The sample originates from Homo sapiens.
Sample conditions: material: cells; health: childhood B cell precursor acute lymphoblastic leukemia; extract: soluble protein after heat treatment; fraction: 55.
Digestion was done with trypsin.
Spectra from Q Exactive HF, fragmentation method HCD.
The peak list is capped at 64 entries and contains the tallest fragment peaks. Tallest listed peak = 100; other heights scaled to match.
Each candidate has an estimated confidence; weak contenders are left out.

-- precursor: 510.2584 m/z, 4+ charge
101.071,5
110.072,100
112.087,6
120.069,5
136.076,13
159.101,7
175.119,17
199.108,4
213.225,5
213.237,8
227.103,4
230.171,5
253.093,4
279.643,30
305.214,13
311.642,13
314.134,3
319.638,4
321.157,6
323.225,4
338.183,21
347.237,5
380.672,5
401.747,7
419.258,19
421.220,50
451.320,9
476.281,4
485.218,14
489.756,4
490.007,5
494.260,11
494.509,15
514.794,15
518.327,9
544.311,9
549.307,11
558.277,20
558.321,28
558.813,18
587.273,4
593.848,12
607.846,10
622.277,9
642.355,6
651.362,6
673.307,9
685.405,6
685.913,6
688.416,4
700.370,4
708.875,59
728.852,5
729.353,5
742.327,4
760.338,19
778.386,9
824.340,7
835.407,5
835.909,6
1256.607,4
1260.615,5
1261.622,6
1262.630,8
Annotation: 175.119 [y1]; 338.183 [y2]; 485.218 [y3]; 622.277 [y4]; 311.642 [y4++]; 824.340 [y6]; 419.258 [b1]; 518.327 [b2]; 401.747 [b4++]; 514.794 [b6++]; 607.846 [b8++]; 651.362 [b9++]; 708.875 [b10++]; 321.157 [y2-NH3]; 421.220 [y3-CH4SO]; 558.277 [y4-CH4SO]; 279.643 [y4-CH4SO++]; 673.307 [y5-CH4SO]; 760.338 [y6-CH4SO]; 549.307 [b7-H2O++]; 642.355 [b9-H2O++]; 494.260 [precursor-CH4SO++++]; 199.108 [PE-CO internal]; 227.103 [PE internal]; 253.093 [DH internal]; 314.134 [PES internal]; 101.071 [imm Q]; 110.072 [imm H]; 112.087 [imm R-NH3]; 136.076 [imm Y]; 305.214 [whole tag]; 494.509 [precursor-CH4SO++++ isotope]
Peptide call: [TMTpro]-NVQRPESVSDHM[Oxidation]YR
Probability: 0.99
Other possibilities: none found
Modified residues: a TMTpro tag on the N-terminus and oxidation on M12 | Formula: C79[13C]7H137N25[15N]2O28S | Matched intensity: 71% | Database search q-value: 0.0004 | Protein: 5'-deoxynucleotidase HDDC2 (HDDC2, Q7Z4H3) | Protein positions: 39-52 | Taxon: Homo sapiens | Observed mass: 2037.004 Da | Stretches of unproven order: Q3-R4, P5-E6, S7-V8